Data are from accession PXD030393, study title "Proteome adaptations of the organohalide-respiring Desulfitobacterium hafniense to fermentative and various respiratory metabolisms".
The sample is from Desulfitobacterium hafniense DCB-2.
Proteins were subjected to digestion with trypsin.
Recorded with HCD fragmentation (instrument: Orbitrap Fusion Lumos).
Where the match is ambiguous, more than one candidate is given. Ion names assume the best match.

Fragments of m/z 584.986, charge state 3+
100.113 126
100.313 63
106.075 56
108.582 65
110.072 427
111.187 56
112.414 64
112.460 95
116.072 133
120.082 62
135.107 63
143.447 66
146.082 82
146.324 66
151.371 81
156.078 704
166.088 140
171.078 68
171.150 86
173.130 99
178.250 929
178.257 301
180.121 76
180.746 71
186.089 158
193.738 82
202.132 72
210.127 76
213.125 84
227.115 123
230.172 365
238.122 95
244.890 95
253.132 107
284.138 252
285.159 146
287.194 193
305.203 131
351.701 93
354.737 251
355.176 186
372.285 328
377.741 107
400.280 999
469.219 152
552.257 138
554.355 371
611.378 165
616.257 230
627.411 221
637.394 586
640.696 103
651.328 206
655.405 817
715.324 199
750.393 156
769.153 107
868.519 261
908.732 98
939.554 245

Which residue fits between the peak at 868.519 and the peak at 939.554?
Delta = 71.035; match: alanine (A) (residue mass 71.037).

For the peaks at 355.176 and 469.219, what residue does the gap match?
Gap 114.043: asparagine (N), residue mass 114.043.

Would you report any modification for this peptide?
Yes (a TMT 6/10/11-plex tag on the N-terminus and oxidation on M12).

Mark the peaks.
156.08 y1 +H, 227.12 y2 +A, 284.14 y3 +G, 355.18 y4 +A, 469.22 y5 +N, 616.26 y6 +M(ox), 715.32 y7 +V, 287.19 b1 +(tmt)-G, 400.28 b2 +I, 554.36 b4 +PG, 655.41 b5 +T, 868.52 b8 +VGG, 939.55 b9 +A, 552.26 y6-CH4SO, 651.33 y7-CH4SO, 750.39 y8-CH4SO, 637.39 b5-H2O, 372.29 a2, 627.41 a5, 186.09 NA internal, 285.16 VGGA internal, 110.07 imm(H), 230.17 intact tag

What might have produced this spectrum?
(tmt)-GIPGTVGGAVVM(ox)NAGAH (0.99)

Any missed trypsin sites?
Missed sites: 0.

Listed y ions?
y1, y2, y3, y4, y5, y6 and y7.

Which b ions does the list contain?
b1, b2, b4, b5, b8 and b9.